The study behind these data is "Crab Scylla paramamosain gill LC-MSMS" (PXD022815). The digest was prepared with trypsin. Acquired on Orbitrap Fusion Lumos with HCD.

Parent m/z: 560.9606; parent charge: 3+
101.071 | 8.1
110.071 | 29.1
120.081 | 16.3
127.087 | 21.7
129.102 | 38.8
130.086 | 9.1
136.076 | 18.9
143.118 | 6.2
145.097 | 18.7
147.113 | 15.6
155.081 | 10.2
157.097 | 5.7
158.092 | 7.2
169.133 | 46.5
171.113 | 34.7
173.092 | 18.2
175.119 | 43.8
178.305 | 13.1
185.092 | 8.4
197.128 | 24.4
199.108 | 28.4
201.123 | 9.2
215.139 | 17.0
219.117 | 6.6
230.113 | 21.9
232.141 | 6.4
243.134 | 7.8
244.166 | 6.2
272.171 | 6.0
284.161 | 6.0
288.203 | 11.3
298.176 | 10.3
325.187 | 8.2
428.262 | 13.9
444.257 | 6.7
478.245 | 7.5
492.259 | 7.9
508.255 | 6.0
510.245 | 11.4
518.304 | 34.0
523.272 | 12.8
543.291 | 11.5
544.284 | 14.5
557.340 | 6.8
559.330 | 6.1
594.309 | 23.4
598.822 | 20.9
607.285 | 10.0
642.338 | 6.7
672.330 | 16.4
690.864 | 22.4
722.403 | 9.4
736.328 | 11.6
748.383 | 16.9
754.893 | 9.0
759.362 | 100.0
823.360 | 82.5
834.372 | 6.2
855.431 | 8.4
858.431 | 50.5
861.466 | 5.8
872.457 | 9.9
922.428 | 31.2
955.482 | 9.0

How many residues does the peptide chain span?
It has 16 residues.

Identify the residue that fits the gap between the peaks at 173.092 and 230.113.
The step is 57.021; glycine (G) has residue mass 57.021 and matches it.

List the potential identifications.
TAGAPSPVQPTDEVRR (high)

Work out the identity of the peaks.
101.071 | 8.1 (immonium Q)
110.071 | 29.1 (n/a)
120.081 | 16.3 (n/a)
127.087 | 21.7 (n/a)
129.102 | 38.8 (n/a)
130.086 | 9.1 (n/a)
136.076 | 18.9 (n/a)
143.118 | 6.2 (n/a)
145.097 | 18.7 (a2)
147.113 | 15.6 (n/a)
155.081 | 10.2 (b2-H2O)
157.097 | 5.7 (n/a)
158.092 | 7.2 (y1-NH3)
169.133 | 46.5 (n/a)
171.113 | 34.7 (n/a)
173.092 | 18.2 (b2)
175.119 | 43.8 (y1)
178.305 | 13.1 (n/a)
185.092 | 8.4 (n/a)
197.128 | 24.4 (n/a)
199.108 | 28.4 (n/a)
201.123 | 9.2 (n/a)
215.139 | 17.0 (n/a)
219.117 | 6.6 (n/a)
230.113 | 21.9 (b3)
232.141 | 6.4 (n/a)
243.134 | 7.8 (n/a)
244.166 | 6.2 (n/a)
272.171 | 6.0 (n/a)
284.161 | 6.0 (n/a)
288.203 | 11.3 (n/a)
298.176 | 10.3 (n/a)
325.187 | 8.2 (n/a)
428.262 | 13.9 (n/a)
444.257 | 6.7 (n/a)
478.245 | 7.5 (n/a)
492.259 | 7.9 (n/a)
508.255 | 6.0 (n/a)
510.245 | 11.4 (n/a)
518.304 | 34.0 (n/a)
523.272 | 12.8 (n/a)
543.291 | 11.5 (n/a)
544.284 | 14.5 (n/a)
557.340 | 6.8 (n/a)
559.330 | 6.1 (y4)
594.309 | 23.4 (n/a)
598.822 | 20.9 (y10++)
607.285 | 10.0 (n/a)
642.338 | 6.7 (y11++)
672.330 | 16.4 (n/a)
690.864 | 22.4 (y12++)
722.403 | 9.4 (n/a)
736.328 | 11.6 (n/a)
748.383 | 16.9 (n/a)
754.893 | 9.0 (y14++)
759.362 | 100.0 (n/a)
823.360 | 82.5 (n/a)
834.372 | 6.2 (n/a)
855.431 | 8.4 (y7-NH3)
858.431 | 50.5 (n/a)
861.466 | 5.8 (n/a)
872.457 | 9.9 (y7)
922.428 | 31.2 (n/a)
955.482 | 9.0 (n/a)

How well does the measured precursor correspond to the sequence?
Using the theoretical m/z of 560.9603, one obtains an error of +0.5 ppm.

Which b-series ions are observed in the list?
b2 and b3.

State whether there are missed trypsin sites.
After R15; 1 in total.

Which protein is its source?
Uncharacterized protein (O3P69_020269, A0AAW0TKJ5), residues 301 to 316 (other genes whose proteins hold it: 1).